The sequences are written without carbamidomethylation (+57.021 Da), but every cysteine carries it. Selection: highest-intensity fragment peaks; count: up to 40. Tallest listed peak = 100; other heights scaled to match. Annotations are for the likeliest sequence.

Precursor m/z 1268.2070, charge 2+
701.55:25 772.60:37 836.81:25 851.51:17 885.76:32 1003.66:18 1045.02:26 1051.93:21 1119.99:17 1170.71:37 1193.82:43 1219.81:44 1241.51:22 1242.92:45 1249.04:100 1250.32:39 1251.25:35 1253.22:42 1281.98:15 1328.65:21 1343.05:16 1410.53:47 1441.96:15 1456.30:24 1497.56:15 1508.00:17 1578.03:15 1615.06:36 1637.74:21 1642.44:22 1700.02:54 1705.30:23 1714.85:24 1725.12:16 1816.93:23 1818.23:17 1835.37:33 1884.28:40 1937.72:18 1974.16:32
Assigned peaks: 701.55: y6, 772.60: y7, 836.81: b9, 885.76: y8, 1193.82: b12, 1343.05: y12, 1700.02: y15, 1818.23: b18-NH3, 1835.37: b18, 1884.28: y17
Top hit: AGSPLLIIAEDIEQEALATLVVNR
Assignment confidence: 90%
Alternatives: none in contention
PTMs: none | Monoisotopic mass: 2534.3956 Da | Precursor error: +1.5 ppm | Explained intensity: 28% | Backbone bonds with an ion: 6 of 23 | Residues whose order the peaks leave open: A1-I7, I8-A9, E10-I12, E13-A16, T19-R24

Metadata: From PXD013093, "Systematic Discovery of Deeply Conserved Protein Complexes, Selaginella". The sample was sourced from Selaginella moellendorffii. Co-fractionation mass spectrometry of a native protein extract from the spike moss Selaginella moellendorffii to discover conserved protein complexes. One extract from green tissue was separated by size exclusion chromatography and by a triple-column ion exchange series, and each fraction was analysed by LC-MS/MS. Conditions of this sample: run type: fraction series; material: green tissue; extract: native protein extract, size exclusion chromatography; fraction: SEC fraction 33. The proteins were cleaved with trypsin. Instrument | Orbitrap Fusion Lumos. Fragment tolerance: 0.5 m/z.